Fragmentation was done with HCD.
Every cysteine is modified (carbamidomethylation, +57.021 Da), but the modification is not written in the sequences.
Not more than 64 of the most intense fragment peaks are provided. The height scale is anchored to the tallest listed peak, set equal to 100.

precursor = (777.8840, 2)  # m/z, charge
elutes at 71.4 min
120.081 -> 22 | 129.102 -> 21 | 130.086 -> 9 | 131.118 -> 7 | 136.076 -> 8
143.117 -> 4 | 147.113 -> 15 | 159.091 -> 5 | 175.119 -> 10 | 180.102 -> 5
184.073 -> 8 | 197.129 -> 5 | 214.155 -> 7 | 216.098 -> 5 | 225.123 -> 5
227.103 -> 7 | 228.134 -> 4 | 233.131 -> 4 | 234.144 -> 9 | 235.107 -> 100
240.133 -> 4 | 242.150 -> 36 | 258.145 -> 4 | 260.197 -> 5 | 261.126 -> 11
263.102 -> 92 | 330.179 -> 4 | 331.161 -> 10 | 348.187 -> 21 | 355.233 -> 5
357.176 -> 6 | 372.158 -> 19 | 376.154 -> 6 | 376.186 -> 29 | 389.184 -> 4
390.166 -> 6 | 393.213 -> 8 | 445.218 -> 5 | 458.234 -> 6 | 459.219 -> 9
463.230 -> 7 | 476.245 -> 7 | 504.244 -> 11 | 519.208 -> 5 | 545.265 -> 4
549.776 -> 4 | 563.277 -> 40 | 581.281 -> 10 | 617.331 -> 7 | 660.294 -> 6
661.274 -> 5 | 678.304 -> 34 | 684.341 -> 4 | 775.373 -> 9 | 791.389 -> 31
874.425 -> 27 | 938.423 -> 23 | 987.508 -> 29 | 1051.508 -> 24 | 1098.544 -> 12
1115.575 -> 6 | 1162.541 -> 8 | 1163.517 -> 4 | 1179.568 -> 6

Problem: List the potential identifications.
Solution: DFLQLM(ox)IDSQNSK
Probability correct: 99%

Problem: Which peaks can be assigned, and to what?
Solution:
mz,ion
120.081,imm. F
129.102,y1-H2O
130.086,y1-NH3
147.113,y1
214.155,internal LQ-CO
216.098,internal SQ
233.131,internal LM(ox)-CO
234.144,y2
235.107,a2
242.150,internal LQ
261.126,internal LM(ox)
263.102,b2
330.179,y3-H2O
331.161,y3-NH3
348.187,y3
355.233,internal LQL
376.154,internal M(ox)ID
376.186,b3
389.184,internal QLM(ox)
458.234,y4-H2O
459.219,y4-NH3
476.245,y4
504.244,b4
545.265,y5-H2O
563.277,y5
581.281,y10-H2O++
617.331,b5
660.294,y6-H2O
661.274,y6-NH3
678.304,y6
791.389,y7
874.425,y8-CH4SO
938.423,y8
987.508,y9-CH4SO
1051.508,y9
1115.575,y10-CH4SO
1162.541,y10-NH3
1179.568,y10

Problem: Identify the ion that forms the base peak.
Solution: Peak at m/z 235.107, assigned a2: the first 2 residues (DF), charge 1+, minus CO.